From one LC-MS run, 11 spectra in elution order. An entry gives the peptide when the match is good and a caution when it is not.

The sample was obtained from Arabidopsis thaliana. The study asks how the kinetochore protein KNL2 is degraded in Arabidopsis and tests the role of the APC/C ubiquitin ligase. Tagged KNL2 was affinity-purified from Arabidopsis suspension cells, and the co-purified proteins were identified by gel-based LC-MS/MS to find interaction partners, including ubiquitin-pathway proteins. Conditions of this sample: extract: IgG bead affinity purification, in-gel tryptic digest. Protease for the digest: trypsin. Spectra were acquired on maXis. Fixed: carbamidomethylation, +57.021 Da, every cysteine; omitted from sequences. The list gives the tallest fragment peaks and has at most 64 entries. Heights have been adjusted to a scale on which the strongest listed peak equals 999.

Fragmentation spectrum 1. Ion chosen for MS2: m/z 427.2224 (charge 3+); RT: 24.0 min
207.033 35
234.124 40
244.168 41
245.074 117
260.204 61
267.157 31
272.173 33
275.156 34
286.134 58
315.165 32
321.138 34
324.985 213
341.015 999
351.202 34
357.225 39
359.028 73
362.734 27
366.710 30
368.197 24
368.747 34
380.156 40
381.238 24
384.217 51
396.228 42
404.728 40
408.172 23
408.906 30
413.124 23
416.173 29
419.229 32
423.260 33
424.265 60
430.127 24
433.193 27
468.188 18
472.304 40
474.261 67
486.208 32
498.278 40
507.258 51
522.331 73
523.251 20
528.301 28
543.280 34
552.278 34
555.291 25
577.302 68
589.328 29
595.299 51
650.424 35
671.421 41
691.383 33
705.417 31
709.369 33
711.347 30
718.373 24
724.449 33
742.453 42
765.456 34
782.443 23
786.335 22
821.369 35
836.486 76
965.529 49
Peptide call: AGADEADKVYLK
Match confidence: fairly high, 90%
Calculated mass: 1278.6456 Da
Precursor error: -0.2 ppm
Matched intensity: 10%
Residues whose order the peaks leave open: A1-D4, Y10-K12
Ion assignments: 423.260 [y3], 522.331 [y4], 650.424 [y5], 765.456 [y6], 836.486 [y7], 965.529 [y8], 474.261 [y8-H2O++]

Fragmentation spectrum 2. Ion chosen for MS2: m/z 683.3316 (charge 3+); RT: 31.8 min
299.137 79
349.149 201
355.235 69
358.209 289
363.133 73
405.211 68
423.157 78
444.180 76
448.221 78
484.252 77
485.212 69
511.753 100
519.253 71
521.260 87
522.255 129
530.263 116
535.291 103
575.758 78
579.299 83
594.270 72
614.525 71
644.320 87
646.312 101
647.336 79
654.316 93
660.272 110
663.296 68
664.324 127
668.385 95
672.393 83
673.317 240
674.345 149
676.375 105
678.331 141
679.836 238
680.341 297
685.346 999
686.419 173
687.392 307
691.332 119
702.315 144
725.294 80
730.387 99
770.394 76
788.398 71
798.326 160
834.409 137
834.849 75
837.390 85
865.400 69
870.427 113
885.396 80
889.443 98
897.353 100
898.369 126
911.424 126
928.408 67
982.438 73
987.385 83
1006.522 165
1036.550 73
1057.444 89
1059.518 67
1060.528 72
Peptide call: NSFVAATPSNPQNQAYPNK
Match confidence: fairly high, 90%
Calculated mass: 2046.9759 Da
Precursor error: -1.4 ppm
Matched intensity: 19%
Residues whose order the peaks leave open: N1-F3, A6-T7, S9-N10, P11-Q12, N13-Y16, P17-K19
Ion assignments: 358.209 [y3], 834.409 [y7], 1059.518 [y9], 530.263 [y9++], 349.149 [b3], 448.221 [b4], 519.253 [b5], 691.332 [b7], 788.398 [b8], 673.317 [b7-H2O], 770.394 [b8-H2O], 1060.528 [y9 isotope]

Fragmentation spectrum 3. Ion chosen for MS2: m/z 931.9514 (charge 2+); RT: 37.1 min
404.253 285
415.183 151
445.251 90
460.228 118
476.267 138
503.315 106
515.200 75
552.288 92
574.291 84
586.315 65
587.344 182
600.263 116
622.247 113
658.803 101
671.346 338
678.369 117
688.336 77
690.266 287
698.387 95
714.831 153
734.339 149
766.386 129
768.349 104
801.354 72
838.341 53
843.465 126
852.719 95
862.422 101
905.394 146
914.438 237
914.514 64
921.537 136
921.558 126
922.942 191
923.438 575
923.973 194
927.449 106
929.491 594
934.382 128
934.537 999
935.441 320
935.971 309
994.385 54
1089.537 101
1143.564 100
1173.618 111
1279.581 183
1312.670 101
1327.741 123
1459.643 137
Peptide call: EAMKDDHDAFTVVIGSK
Match confidence: fairly high, 90%
Calculated mass: 1861.8880 Da
Precursor error: +0.1 ppm
Matched intensity: 24%
Residues whose order the peaks leave open: E1-M3, K4-D6, H7-D8, A9-V12, I14-K17
Ion assignments: 404.253 [y4], 503.315 [y5], 921.537 [y9], 1173.618 [y11], 766.386 [y14++], 690.266 [b6], 1459.643 [b13], 622.247 [b11-H2O++], 922.942 [precursor-H2O++], 923.438 [precursor-NH3++]

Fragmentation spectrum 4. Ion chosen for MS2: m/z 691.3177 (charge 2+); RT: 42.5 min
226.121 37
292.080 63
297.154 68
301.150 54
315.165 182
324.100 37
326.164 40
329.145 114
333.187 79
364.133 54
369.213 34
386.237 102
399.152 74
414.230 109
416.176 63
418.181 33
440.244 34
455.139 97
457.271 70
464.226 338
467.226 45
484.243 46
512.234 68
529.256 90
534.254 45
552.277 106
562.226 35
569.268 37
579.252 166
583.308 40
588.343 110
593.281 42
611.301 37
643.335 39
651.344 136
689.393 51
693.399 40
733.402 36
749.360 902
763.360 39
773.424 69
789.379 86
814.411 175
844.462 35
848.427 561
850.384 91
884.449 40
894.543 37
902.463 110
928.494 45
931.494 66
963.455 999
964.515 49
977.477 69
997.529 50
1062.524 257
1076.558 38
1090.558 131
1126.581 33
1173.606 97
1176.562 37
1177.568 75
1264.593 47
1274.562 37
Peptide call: MCYLYVGNYAK
Match confidence: fairly high, 90%
Calculated mass: 1380.6206 Da
Precursor error: +0.2 ppm
Matched intensity: 10%
Residues whose order the peaks leave open: M1-C2, G7-K11
Ion assignments: 552.277 [y5], 651.344 [y6], 814.411 [y7], 1090.558 [y9], 292.080 [b2], 455.139 [b3]

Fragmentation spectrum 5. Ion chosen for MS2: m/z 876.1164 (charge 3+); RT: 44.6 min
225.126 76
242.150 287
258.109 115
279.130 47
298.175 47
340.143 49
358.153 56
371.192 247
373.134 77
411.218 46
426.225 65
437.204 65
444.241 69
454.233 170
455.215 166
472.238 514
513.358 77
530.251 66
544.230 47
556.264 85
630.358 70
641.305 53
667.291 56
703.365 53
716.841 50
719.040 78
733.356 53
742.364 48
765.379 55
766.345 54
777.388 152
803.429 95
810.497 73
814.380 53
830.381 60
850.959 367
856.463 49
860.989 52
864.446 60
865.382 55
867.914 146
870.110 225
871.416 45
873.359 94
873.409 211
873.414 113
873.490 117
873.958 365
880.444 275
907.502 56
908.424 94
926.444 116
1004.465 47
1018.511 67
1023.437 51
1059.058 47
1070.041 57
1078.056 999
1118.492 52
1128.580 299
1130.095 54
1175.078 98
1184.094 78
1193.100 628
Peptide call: LQETPDEIPEGGTPHTVSLLLHDK
Match confidence: fairly high, 90%
Calculated mass: 2625.3286 Da
Precursor error: -0.5 ppm
Matched intensity: 54%
Residues whose order the peaks leave open: L1-Q2, P5-E7, P9-T13, P14-K24
Ion assignments: 630.358 [y11++], 850.959 [y16++], 907.502 [y17++], 1078.056 [y20++], 1128.580 [y21++], 1193.100 [y22++], 242.150 [b2], 371.192 [b3], 472.238 [b4], 926.444 [b8], 1184.094 [y22-H2O++], 225.126 [b2-NH3], 454.233 [b4-H2O], 455.215 [b4-NH3], 667.291 [b6-NH3], 870.110 [precursor-H2O+++], 258.109 [internal QE]

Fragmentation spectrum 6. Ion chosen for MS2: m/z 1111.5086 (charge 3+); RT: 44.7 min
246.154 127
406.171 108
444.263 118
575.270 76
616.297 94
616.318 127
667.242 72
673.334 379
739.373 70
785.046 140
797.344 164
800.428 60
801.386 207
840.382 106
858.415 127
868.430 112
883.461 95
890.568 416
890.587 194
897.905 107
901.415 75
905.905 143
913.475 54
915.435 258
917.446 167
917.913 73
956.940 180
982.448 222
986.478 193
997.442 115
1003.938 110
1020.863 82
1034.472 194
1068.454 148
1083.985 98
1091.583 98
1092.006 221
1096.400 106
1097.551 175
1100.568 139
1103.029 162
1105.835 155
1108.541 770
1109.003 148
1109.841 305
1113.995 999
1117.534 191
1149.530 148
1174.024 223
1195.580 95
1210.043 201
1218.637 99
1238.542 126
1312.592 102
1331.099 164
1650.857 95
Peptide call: WLQSTGLQHFQSSANDYGYYAGGQGGGGQAAR
Match confidence: fairly high, 90%
Calculated mass: 3331.5031 Da
Precursor error: +0.3 ppm
Matched intensity: 28%
Residues whose order the peaks leave open: W1-T5, L7-Q8, H9-Q11, S12-Y17, Q24-A30, A31-R32
Ion assignments: 246.154 [y2], 801.386 [y9], 858.415 [y10], 915.435 [y11], 986.478 [y12], 1149.530 [y13], 575.270 [y13++], 1312.592 [y14], 1003.938 [y21++], 1210.043 [y24++], 616.318 [b5], 673.334 [b6], 982.448 [b17++], 1174.024 [b20++], 1083.985 [b19-NH3++], 1105.835 [precursor-NH3+++]

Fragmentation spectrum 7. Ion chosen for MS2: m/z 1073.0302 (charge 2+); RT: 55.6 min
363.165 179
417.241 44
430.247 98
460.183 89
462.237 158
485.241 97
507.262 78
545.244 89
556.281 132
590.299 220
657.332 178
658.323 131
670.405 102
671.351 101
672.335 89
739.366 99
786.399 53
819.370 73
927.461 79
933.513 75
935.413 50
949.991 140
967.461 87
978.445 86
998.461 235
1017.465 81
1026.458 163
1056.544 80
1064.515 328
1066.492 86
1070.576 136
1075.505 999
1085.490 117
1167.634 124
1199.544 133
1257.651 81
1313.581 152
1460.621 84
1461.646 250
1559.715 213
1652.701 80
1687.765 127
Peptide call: DMNVLYQNPHEAQLLFGR
Match confidence: fairly high, 90%
Calculated mass: 2144.0473 Da
Precursor error: -0.7 ppm
Matched intensity: 33%
Residues whose order the peaks leave open: D1-M2, N3-V4, L5-N8, E11-R18
Ion assignments: 933.513 [y8], 1070.576 [y9], 1167.634 [y10], 949.991 [y16++], 460.183 [b4], 978.445 [b8], 1075.505 [b9], 1064.515 [precursor-NH3++]

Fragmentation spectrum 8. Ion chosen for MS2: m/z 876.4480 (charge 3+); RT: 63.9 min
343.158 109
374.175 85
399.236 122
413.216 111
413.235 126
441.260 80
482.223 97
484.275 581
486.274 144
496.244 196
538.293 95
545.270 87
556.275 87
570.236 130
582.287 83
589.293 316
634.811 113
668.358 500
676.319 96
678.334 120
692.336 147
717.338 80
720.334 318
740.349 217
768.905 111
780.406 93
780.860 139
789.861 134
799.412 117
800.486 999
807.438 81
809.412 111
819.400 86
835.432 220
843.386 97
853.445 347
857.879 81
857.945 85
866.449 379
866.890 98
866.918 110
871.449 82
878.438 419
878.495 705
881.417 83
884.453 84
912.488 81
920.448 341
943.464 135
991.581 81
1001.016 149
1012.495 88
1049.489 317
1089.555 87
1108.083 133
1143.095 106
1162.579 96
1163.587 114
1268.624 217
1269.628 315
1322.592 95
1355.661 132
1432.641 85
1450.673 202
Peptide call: NDLANVEVDRDMDNLIPVAISSVK
Match confidence: low, 60%
Ion assignments: 800.486 [y8], 1001.016 [y18++], 1143.095 [y21++], 343.158 [b3], 857.879 [b15++], 1012.495 [b18++], 878.438 [y16-NH3++]

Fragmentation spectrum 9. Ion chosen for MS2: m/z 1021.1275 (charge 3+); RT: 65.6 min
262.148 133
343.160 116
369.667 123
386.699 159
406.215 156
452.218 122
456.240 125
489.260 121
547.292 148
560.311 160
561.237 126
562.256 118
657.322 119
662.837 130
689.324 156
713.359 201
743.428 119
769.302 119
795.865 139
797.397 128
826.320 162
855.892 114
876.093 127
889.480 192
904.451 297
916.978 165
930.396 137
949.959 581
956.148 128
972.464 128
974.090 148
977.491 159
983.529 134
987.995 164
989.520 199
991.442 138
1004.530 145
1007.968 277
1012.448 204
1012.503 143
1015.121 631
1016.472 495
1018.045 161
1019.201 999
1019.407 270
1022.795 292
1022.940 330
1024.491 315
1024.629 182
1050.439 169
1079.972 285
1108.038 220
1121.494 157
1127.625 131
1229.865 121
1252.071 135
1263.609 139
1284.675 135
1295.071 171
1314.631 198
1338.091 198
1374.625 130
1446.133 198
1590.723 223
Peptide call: LGSESSGDDTVDPLSHSNMEVLEDWVSR
Match confidence: low, 45%
Lower-ranked matches: IGSESSGDDTVDPLSHSNMEVLEDWVSR - low, 45%
Ion assignments, taking the likeliest candidate: 262.148 [y2], 547.292 [y4], 904.451 [y7], 1263.609 [y10], 689.324 [y11++], 949.959 [y16++], 1338.091 [y24++], 1446.133 [y26++], 1015.121 [precursor-H2O+++]

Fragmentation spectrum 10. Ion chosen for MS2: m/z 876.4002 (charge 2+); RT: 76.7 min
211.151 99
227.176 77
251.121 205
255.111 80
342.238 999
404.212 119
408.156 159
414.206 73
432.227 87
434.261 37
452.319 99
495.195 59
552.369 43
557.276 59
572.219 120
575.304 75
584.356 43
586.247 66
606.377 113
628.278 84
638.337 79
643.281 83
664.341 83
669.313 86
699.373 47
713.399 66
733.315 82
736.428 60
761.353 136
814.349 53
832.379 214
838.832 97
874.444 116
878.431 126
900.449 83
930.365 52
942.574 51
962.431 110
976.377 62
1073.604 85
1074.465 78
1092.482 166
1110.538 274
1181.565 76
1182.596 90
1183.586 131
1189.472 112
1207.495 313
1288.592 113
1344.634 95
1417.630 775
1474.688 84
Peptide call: FMEYADQMMGLFLR
Match confidence: fairly high, 90%
Calculated mass: 1750.7881 Da
Precursor error: -1.3 ppm
Matched intensity: 12%
Species: Arabidopsis thaliana
Residues whose order the peaks leave open: F1-E3, D6-R14
Ion assignments: 1110.538 [y9], 1181.565 [y10], 1344.634 [y11], 408.156 [b3], 251.121 [a2]

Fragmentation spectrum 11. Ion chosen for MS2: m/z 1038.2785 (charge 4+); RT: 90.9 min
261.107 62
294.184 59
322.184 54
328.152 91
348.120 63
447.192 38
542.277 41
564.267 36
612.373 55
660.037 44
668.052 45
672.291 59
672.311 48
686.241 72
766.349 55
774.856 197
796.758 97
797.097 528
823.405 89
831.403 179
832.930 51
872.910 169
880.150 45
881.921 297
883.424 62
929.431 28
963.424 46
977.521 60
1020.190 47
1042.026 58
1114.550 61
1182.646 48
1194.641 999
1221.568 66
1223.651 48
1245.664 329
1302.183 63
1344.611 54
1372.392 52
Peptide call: DYSVVFHFPEPTELTPPLLQLIEVSFSYPNRPDFR
Match confidence: low, 60%
Ion assignments: 322.184 [y2], 1194.641 [y20++], 796.758 [y20+++], 1020.190 [y26+++], 564.267 [b5], 1221.568 [b10], 774.856 [b13++], 831.403 [b14++], 881.921 [b15++], 348.120 [b3-H2O], 447.192 [b4-H2O], 872.910 [b15-H2O++], 328.152 [internal EPT]